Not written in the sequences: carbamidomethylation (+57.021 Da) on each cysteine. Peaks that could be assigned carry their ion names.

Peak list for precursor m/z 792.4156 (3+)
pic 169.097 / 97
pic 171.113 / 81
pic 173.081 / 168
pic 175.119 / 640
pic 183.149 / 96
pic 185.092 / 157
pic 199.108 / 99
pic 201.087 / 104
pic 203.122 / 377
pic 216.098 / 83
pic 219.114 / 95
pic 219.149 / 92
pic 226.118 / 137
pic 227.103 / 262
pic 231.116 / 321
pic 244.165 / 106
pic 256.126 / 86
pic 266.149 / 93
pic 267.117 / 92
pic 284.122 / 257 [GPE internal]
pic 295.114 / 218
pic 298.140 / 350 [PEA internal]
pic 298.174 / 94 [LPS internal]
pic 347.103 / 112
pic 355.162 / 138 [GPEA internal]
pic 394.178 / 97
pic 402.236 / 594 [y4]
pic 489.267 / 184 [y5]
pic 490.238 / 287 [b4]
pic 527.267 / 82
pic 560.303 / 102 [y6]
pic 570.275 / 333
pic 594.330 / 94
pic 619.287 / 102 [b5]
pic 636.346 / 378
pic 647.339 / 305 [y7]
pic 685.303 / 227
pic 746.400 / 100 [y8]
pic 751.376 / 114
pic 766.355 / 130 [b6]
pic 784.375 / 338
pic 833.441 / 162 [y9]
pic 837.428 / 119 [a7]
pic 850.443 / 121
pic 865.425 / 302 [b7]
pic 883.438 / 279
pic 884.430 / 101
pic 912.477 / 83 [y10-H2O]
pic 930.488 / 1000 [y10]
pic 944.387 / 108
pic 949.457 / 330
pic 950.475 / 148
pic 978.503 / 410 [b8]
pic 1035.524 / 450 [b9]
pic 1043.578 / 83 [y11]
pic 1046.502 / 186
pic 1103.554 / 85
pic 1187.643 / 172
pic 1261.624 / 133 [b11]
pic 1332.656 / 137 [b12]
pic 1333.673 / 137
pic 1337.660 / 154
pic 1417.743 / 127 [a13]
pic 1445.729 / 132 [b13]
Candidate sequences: {"ARFN(deam)EFVLGPEALPSVSASPASK": "high, 95%"}
Modifications: deamidation on N4; Calculated monoisotopic mass: 2374.2169 Da; Precursor mass error: +3.4 ppm; Share of listed intensity explained: 45%; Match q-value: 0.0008; Source protein: Lipoprotein (NITMOv2_3791, A0A0K2GGW7); Residues whose order the peaks leave open: A1-N4, P10-E11, P20-K23

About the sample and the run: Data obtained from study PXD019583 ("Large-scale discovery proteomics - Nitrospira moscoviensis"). Sample species: Nitrospira moscoviensis. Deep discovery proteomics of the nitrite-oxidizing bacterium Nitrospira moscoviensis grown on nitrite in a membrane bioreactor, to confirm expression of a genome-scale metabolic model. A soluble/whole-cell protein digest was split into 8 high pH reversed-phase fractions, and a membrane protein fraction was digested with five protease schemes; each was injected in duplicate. Sample details: strain: M-1; genome: NZ_CP011801.1; material: cells; medium: NOB mineral salts medium with nitrite; setting: membrane bioreactor, steady state; extract: membrane protein fraction (DDM solubilised). The proteins were cleaved with trypsin. Spectra were acquired on Q Exactive.